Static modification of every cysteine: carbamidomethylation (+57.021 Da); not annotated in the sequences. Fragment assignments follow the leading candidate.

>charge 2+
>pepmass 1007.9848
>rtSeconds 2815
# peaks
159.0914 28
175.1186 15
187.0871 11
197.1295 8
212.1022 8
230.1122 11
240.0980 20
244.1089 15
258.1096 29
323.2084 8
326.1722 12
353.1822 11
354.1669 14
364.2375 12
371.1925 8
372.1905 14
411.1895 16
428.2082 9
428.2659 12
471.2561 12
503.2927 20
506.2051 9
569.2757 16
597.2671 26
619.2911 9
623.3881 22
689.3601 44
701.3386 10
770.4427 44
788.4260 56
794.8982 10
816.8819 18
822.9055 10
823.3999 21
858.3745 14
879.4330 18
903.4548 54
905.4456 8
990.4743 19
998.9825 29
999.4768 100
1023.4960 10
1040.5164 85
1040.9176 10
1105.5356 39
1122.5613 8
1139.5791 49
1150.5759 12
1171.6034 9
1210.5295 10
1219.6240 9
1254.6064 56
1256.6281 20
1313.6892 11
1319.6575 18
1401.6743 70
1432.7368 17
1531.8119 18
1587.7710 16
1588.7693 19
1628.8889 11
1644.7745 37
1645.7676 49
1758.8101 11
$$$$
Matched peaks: y1 at 175.1186, y4 at 503.2927, y6 at 689.3601, y7 at 788.4260, y8 at 903.4548, y9 at 1040.5164, y10 at 1139.5791, y11 at 1254.6064, y12 at 1401.6743, y12++ at 701.3386, y14 at 1644.7745, y15++ at 879.4330, b2 at 258.1096, b3 at 371.1925, y10-NH3 at 1122.5613, y11-NH3++ at 619.2911, b2-H2O at 240.0980, b3-H2O at 353.1822, b3-NH3 at 354.1669, b4-NH3 at 411.1895, b5-NH3 at 597.2671, b7-H2O at 858.3745, a2 at 230.1122, p-H2O++ at 998.9825, p-NH3++ at 999.4768, internal GW at 244.1089, internal GWFD at 506.2051, imm. W at 159.0914, y14 iso1 at 1645.7676
Possible identities:
1) QEIGWFDVHDVGELNTR (very high)
Theoretical neutral mass: 2013.9545 Da
Bonds covered: 11 of 16
Taxon: Homo sapiens
Precursor neutral mass: 2013.955 Da
Order not fixed by the main ion series: Q1-E2, G4-W5, G12-E13, L14-T16

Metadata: Species sampled: Homo sapiens. For digestion, trypsin was used. Run on Orbitrap Fusion Lumos, fragmented with HCD.